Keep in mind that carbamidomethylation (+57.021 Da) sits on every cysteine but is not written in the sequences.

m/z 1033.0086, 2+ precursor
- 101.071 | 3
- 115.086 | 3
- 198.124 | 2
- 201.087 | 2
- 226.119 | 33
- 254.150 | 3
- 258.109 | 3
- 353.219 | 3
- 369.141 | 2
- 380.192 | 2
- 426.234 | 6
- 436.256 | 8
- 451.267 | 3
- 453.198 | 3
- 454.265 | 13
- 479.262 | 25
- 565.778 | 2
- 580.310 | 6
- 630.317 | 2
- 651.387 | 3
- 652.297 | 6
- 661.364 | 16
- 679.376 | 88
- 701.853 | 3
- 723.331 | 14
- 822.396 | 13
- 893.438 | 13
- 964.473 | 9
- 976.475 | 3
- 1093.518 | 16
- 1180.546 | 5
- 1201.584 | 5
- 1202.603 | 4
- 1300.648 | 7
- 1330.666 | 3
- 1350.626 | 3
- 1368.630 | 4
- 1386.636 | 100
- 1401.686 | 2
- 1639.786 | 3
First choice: VTPQPGVPPEEAGAAVAAESST (prob. 0.90)
Mods: none
Elemental formula: C88H141N23O34
Theoretical neutral mass: 2064.0011 Da
Share of listed intensity explained: 69%
Bond coverage: 6 of 21
Neutral mass: 2064.003 Da
Termini: one end was not made by the enzyme
Order taken from the database: V1-Q4, P5-G6, P8-A12, G13-A14, V16-T22
Explained peaks:
  1386.636 y15
  679.376 b7
  226.119 internal-PQ
  479.262 internal-PQPGV
  661.364 b7-H2O
  580.310 b6
  426.234 b4
  1368.630 y15-H2O
  1202.603 b12
  254.150 internal-PGV
  1330.666 b14
  453.198 internal-PPEE
  258.109 internal-EAG
  101.071 imm Q
  1639.786 y18
  1401.686 b15
  201.087 internal-EA
  198.124 internal-PQ-CO
  380.192 internal-PQPG

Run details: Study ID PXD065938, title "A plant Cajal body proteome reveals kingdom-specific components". Biological source: Nicotiana benthamiana. Sample details: material: leaf nuclear fractions and isolated Cajal bodies; extract: fluorescence-activated sorted nuclei and particles, crosslink reversed; method: label-free, Orbitrap Exploris 480, top20 HCD; pooled peak list. enzyme=trypsin. Fragment peaks have been charge-reduced to 1+ wherever their charge could be determined.